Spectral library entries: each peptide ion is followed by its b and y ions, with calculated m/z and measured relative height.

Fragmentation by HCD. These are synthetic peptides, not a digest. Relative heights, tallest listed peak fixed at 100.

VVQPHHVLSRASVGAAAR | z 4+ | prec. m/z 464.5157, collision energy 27
175.1190,6 "y1"
199.1441,21 "b2"
317.1932,1 "y3"
327.2027,4 "b3"
432.2495,15 "y13+++"
445.2518,5 "y5"
473.2649,2 "y10++"
477.9358,64 "y14+++"
510.2867,100 "y15+++"
529.8069,21 "y11++"
544.3202,2 "y6"
552.9729,23 "y16+++"
577.3331,2 "b10++"
579.3411,24 "y12++"
585.9957,56 "y17+++"
631.3522,1 "y7"
647.8705,43 "y13++"
698.3733,2 "b6"
716.4000,20 "y14++"
764.9264,32 "y15++"

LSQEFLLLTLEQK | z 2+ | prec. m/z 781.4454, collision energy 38
147.1128,32 "y1"
201.1234,33 "b2"
275.1714,66 "y2"
329.1819,18 "b3"
404.2140,49 "y3"
458.2245,27 "b4"
517.2980,68 "y4"
605.2930,17 "b5"
618.3457,100 "y5"
718.3770,8 "b6"
731.4298,82 "y6"
831.4611,4 "b7"
844.5139,75 "y7"
957.5979,46 "y8"
1104.6664,32 "y9"
1233.7089,16 "y10"

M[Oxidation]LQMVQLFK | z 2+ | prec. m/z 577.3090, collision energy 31
147.1128,35 "y1"
261.1267,39 "b2"
294.1812,48 "y2"
389.1853,40 "b3"
407.2653,32 "y3"
447.2493,1 "y7++"
520.2258,10 "b4"
535.3239,35 "y4"
634.3923,41 "y5"
765.4327,78 "y6"
860.4368,2 "b7"
893.4913,100 "y7"
1006.5754,20 "y8"